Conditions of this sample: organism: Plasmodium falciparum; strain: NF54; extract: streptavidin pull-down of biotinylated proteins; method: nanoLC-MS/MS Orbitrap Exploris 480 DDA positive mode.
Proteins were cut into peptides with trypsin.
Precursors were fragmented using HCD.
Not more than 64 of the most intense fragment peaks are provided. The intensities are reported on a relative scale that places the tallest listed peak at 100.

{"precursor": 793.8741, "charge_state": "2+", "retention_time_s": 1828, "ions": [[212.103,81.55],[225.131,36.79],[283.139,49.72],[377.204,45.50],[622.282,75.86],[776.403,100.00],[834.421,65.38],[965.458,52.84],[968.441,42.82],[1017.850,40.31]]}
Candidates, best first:
  [-17.0265]-QDLPNAMSAAEVTEK	0.60
  another sequence or form	0.40
Annotation: 212.10 -> internal PN; 622.28 -> b6; 834.42 -> y8; 965.46 -> y9; 283.14 -> internal PNA; 377.20 -> y3